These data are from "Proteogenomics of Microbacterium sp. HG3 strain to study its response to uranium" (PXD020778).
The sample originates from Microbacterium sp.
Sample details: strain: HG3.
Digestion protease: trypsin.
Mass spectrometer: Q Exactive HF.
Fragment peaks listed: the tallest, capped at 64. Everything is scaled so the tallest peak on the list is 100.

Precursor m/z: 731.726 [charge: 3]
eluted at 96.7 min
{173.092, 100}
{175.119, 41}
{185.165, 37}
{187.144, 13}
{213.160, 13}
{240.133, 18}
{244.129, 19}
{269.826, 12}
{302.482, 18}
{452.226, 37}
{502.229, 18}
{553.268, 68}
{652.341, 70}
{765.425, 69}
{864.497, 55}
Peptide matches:
1. TAAPAAFDPTTATIVIVTYNR (90%)
Backbone bonds with an ion: 8 of 20 | Observed mass: 2192.156 Da | Stretches of unproven order: T1-A2, P4-I14, Y19-N20
Ions assigned:
{173.092, 100} (b2)
{175.119, 41} (y1)
{185.165, 37} (IV-CO internal)
{187.144, 13} (none)
{213.160, 13} (IV internal)
{240.133, 18} (AAP internal)
{244.129, 19} (b3)
{269.826, 12} (none)
{302.482, 18} (none)
{452.226, 37} (y3)
{502.229, 18} (PAAFD internal)
{553.268, 68} (y4)
{652.341, 70} (y5)
{765.425, 69} (y6)
{864.497, 55} (y7)